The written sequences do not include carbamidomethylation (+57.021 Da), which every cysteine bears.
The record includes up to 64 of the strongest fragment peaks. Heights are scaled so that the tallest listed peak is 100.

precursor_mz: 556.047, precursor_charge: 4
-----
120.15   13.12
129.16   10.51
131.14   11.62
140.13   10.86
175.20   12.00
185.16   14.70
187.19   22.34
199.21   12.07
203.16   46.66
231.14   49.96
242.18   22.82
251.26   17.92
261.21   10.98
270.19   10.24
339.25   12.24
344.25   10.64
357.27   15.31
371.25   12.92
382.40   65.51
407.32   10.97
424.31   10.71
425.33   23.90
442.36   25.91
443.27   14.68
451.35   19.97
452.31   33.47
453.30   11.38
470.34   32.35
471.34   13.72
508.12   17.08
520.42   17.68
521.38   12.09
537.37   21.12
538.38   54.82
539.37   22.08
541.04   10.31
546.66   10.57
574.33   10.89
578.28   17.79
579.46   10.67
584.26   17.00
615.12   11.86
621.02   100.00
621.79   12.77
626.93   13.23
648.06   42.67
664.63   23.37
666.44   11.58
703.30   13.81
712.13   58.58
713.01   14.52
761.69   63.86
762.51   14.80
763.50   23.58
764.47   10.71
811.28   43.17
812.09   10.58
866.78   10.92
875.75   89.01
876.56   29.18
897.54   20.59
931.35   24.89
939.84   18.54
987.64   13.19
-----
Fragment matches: y1 (175.20) | y3 (451.35) | y5 (666.44) | y6 (763.50) | y6 2+ (382.40) | y9 2+ (574.33) | y10 2+ (648.06) | y11 2+ (712.13) | y12 2+ (761.69) | y13 2+ (811.28) | y14 2+ (875.75) | y15 2+ (939.84) | b2 (231.14) | b3 (344.25) | a2 (203.16) | y14 3+ or b5-NH3 (584.26) | imm F (120.15) | y6 isotope (764.47)
Suggested sequence: TELQEVVQFLRDPSKFER
Probability correct: 0.99
Modifications: none; Formula: C99H157N27O31; Share of listed intensity explained: 41%; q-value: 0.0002; Protein: Membrane protein FtsH1 (TGME49_259260, S8F7C1); Protein positions: 361-378; Species: Toxoplasma gondii; Residues whose order the peaks leave open: T1-E2, L10-D12, S14-K15, F16-E17

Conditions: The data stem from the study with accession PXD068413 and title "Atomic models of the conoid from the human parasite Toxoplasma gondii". The sample is from Toxoplasma gondii. Digestion protease: trypsin. The instrument used was Orbitrap Eclipse. The fragment scans are low resolution (about ±0.5 m/z).